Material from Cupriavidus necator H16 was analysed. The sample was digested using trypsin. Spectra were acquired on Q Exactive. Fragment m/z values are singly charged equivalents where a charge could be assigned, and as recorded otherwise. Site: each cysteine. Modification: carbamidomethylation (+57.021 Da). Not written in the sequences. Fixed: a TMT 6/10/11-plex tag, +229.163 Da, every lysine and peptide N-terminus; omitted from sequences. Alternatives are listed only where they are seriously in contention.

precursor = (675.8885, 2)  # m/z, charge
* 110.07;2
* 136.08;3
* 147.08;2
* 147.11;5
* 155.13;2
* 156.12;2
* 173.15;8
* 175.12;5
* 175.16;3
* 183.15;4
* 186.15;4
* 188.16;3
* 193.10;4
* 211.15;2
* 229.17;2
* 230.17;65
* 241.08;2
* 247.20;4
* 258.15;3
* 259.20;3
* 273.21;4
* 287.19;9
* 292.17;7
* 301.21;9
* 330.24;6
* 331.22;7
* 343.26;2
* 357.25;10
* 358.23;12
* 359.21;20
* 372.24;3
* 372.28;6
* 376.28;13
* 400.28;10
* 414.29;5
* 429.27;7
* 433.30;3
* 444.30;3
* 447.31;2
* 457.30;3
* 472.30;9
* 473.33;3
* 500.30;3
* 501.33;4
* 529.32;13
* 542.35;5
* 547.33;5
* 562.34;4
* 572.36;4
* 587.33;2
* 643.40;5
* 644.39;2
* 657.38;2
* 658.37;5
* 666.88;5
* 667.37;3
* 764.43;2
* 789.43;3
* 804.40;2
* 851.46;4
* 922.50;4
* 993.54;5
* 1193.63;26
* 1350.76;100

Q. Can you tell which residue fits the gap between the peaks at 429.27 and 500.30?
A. Difference 71.03, in line with alanine (A) (residue mass 71.04).

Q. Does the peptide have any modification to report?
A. Negative.

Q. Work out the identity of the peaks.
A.
whole tag	230.17
a1	330.24
b1	358.23
y1	376.28
b2	429.27
b3	500.30
y3	562.34
b4	587.33
prec-H2O 2+	666.88
prec-NH3 2+	667.37
y5	764.43
b6	789.43
y6	851.46
y7	922.50
y8	993.54
prec	1350.76

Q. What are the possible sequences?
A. QAASTTGEK
Confidence: highly likely, 90%

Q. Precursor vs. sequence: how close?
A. Calc. m/z 675.8851, error +5.0 ppm.